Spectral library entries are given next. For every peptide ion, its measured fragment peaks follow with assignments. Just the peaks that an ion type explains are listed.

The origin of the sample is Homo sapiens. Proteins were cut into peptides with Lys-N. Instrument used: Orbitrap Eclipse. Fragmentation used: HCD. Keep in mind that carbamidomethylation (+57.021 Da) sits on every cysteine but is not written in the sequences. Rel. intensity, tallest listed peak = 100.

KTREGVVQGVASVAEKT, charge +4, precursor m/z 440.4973
248.160 32 [y2] | 258.146 15 [b4^2] | 377.205 13 [y3] | 385.728 25 [b7^2] | 448.240 74 [y4] | 449.759 21 [b8^2] |
469.260 27 [b9-18^2] | 469.756 23 [b9-17^2] | 478.268 100 [b9^2] | 527.803 32 [b10^2] | 547.311 20 [y5] | 597.834 15 [b12-18^2] |
634.339 30 [y6] | 705.382 26 [y7] | 770.451 17 [b7] | 955.530 19 [b9]
Estimated confidence: firm

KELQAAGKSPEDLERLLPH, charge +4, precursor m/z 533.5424
156.076 47 [y1] | 186.123 31 [GK internal] | 235.119 39 [y2-18] | 241.118 12 [b2-17] | 242.150 13 [LQ internal] | 253.129 100 [y2] |
406.887 26 [y10^3] | 439.264 26 [y7^2] | 457.256 13 [b9^2] | 482.262 12 [b4-17] | 496.778 13 [y8^2] | 529.285 37 [precursor-17^4] |
529.537 46 [precursor-17^4 13C] | 551.625 11 [b15^3] | 553.299 19 [b5-17] | 570.325 18 [b5] | 589.315 11 [b16^3] | 589.653 15 [b16^3 13C] |
609.826 61 [y10^2] | 627.014 16 [b17^3] | 641.359 11 [b6] | 653.342 35 [y11^2] | 668.360 25 [y18^3] | 698.380 12 [b7] |
745.902 18 [y13^2] | 781.419 12 [y14^2] | 816.943 14 [y15^2] | 826.480 13 [b8] | 1218.646 16 [y10]
Estimated confidence: firm